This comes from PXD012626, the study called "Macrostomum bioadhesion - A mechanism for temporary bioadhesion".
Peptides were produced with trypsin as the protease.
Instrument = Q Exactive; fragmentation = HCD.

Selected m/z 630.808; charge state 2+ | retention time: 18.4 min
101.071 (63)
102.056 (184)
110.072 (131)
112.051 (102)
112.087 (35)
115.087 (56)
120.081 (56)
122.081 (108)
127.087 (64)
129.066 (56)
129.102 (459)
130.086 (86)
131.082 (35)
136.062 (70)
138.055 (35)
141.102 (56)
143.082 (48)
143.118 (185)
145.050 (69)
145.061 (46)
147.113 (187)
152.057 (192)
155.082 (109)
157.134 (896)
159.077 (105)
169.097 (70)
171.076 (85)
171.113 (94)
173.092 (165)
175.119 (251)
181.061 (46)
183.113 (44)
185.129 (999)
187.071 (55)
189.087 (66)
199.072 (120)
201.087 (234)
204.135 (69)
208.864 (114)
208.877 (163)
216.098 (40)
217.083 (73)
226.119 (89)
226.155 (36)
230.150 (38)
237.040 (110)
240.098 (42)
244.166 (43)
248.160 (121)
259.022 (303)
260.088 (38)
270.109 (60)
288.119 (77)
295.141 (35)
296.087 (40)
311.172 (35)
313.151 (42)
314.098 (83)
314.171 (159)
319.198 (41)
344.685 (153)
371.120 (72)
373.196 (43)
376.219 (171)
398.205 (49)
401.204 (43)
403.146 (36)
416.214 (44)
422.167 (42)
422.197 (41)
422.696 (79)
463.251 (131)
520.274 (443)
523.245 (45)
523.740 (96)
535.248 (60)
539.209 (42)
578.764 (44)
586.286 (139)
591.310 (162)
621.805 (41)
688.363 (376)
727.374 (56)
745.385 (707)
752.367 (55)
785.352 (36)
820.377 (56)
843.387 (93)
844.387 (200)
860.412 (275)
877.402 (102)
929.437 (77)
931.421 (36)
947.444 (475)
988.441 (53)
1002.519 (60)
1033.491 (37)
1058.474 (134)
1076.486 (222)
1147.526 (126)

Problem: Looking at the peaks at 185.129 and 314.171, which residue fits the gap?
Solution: The difference is 129.042, which corresponds to glutamate (E), residue mass 129.043.

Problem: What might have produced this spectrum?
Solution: LAESDGPAGSGATK
ID confidence: 99%

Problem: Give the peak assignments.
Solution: 147.113 [y1 +K]; 248.160 [y2 +T]; 319.198 [y3 +A]; 376.219 [y4 +G]; 463.251 [y5 +S]; 520.274 [y6 +G]; 591.310 [y7 +A]; 688.363 [y8 +P]; 344.685 [y8++]; 745.385 [y9 +G]; 373.196 [y9++]; 860.412 [y10 +D]; 947.444 [y11 +S]; 1076.486 [y12 +E]; 1147.526 [y13 +A]; 185.129 [b2 +LA]; 314.171 [b3 +E]; 401.204 [b4 +S]; 129.102 [y1-H2O]; 130.086 [y1-NH3]; 230.150 [y2-H2O]; 727.374 [y9-H2O]; 843.387 [y10-NH3]; 422.197 [y10-NH3++]; 929.437 [y11-H2O]; 1058.474 [y12-H2O]; 157.134 [a2]; 621.805 [precursor-H2O++]; 101.071 [int. AG-CO]; 127.087 [int. GP-CO]; 129.066 [int. AG]; 141.102 [int. PA-CO]; 145.061 [int. GS]; 155.082 [int. GP]; 169.097 [int. PA]; 173.092 [int. AT]; 189.087 [int. ES-CO]; 199.072 [int. ES-H2O]; 201.087 [int. AE]; 216.098 [int. AGS]; 217.083 [int. ES]; 226.119 [int. GPA]; 260.088 [int. SDG]; 270.109 [int. DGP]; 288.119 [int. AES]; 313.151 [int. PAGS]; 403.146 [int. AESD]; 102.056 [Imm-E]

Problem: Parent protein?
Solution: Chromo domain-containing protein (BOX15_Mlig008021g2, A0A267GPB3), residues 141 to 154 (other genes whose proteins hold it: 2).

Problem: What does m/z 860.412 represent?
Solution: It is y10 at m/z 860.412: the last 10 residues (DGPAGSGATK), charge 1+.

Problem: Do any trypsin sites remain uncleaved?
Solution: It has none.

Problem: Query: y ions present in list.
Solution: y1, y2, y3, y4, y5, y6, y7, y8, y9, y10, y11, y12 and y13.